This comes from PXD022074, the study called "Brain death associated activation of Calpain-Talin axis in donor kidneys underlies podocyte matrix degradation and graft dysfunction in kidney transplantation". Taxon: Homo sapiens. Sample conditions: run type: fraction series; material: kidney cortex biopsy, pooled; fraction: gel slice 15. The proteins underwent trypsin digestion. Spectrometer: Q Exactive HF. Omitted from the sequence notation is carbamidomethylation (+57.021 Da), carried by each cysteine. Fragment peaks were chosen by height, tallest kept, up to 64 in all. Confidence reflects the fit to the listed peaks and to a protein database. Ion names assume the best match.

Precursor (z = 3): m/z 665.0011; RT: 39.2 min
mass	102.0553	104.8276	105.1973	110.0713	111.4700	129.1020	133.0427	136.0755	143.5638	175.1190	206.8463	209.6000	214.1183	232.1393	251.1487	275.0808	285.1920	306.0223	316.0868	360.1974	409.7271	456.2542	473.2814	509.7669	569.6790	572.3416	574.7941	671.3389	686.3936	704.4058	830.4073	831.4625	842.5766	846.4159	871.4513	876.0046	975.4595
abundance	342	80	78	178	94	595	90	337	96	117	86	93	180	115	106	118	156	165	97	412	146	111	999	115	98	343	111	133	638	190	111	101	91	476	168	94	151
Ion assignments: {"102.0553": "immonium E", "110.0713": "immonium H", "133.0427": "immonium C(cam)", "175.1190": "y1", "214.1183": "internal VN", "232.1393": "y2", "251.1487": "internal LH", "275.0808": "internal CN", "360.1974": "y3", "409.7271": "b7++", "456.2542": "y4-NH3", "473.2814": "y4", "509.7669": "b9++", "686.3936": "y6", "704.4058": "b6", "846.4159": "y7", "975.4595": "y8"}
Candidates, best first:
1) (+26.02)-EKLHAVNAEECNVLQGR | 0.75
2) other | 0.25
Observed mass: 1991.981 Da